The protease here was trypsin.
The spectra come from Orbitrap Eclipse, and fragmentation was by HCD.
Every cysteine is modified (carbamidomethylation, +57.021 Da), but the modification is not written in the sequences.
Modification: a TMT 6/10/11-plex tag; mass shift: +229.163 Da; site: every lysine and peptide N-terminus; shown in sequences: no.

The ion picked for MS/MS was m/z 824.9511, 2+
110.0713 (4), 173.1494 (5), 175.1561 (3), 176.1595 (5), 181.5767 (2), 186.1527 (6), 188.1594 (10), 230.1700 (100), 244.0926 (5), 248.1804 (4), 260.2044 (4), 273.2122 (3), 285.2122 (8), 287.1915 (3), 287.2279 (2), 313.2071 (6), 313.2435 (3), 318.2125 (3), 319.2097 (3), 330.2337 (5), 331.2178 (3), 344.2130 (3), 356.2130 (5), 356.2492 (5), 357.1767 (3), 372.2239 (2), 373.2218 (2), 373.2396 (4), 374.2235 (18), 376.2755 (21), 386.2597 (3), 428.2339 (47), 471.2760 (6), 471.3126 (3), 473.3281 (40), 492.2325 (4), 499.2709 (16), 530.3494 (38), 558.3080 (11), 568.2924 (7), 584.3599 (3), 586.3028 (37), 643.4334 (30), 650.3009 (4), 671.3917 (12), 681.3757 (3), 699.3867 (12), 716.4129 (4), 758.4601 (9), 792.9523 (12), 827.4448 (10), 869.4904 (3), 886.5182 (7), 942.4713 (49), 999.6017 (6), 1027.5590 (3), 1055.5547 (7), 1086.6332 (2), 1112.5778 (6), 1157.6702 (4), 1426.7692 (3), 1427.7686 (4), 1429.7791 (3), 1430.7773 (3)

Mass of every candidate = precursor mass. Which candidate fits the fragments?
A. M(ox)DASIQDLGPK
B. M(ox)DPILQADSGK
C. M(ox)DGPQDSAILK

A, i.e. M(ox)DASIQDLGPK. Ion types: b and y; matched: 11 for A, 3 for B and 3 for C.

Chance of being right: 99%
Peak assignments:
230.1700 intact tag
357.1767 int. IQD
376.2755 y1
428.2339 b2-CH4SO
473.3281 y2
492.2325 b2
499.2709 b3-CH4SO
530.3494 y3
586.3028 b4-CH4SO
643.4334 y4
650.3009 b4
699.3867 b5-CH4SO
758.4601 y5
792.9523 prec-CH4SO(2+)
827.4448 b6-CH4SO
869.4904 y6-NH3
886.5182 y6
942.4713 b7-CH4SO
999.6017 y7
1055.5547 b8-CH4SO
1086.6332 y8
1112.5778 b9-CH4SO
1157.6702 y9